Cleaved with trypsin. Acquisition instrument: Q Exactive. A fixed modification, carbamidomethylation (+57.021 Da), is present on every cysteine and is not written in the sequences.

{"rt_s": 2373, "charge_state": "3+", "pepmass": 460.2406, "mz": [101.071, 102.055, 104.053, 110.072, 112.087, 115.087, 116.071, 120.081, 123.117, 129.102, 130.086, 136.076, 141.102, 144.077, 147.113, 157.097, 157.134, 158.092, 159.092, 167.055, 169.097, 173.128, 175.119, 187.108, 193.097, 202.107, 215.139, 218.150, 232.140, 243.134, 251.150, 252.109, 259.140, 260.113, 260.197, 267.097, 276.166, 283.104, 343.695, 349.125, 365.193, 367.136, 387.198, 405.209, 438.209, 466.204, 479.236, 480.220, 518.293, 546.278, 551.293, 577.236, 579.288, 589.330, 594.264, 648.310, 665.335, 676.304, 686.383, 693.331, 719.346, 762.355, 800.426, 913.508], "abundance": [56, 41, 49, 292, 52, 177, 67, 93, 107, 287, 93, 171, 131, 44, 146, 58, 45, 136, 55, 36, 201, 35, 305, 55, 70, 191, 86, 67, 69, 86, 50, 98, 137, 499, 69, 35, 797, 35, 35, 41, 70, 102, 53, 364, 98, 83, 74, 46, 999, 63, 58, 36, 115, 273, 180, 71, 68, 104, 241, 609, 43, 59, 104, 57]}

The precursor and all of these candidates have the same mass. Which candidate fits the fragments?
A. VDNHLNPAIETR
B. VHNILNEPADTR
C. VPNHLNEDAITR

Which one? A, VDNHLNPAIETR.

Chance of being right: 99%
Annotated peaks: 175.119 -> y(1) | 276.166 -> y(2) | 405.209 -> y(3) | 518.293 -> y(4) | 589.330 -> y(5) | 686.383 -> y(6) | 343.695 -> y(6)++ | 800.426 -> y(7) | 913.508 -> y(8) | 466.204 -> b(4) | 579.288 -> b(5) | 693.331 -> b(6) | 158.092 -> y(1)-NH3 | 259.140 -> y(2)-NH3 | 387.198 -> y(3)-H2O | 676.304 -> b(6)-NH3 | 187.108 -> a(2) | 438.209 -> a(4) | 551.293 -> a(5) | 665.335 -> a(6) | 141.102 -> int. PA-CO | 169.097 -> int. PA | 215.139 -> int. IE-CO | 243.134 -> int. IE | 251.150 -> int. HL | 252.109 -> int. NH | 365.193 -> int. NHL | 367.136 -> int. DNH | 479.236 -> int. NHLN | 480.220 -> int. DNHL | 102.055 -> imm. E | 110.072 -> imm. H | 112.087 -> imm. R-NH3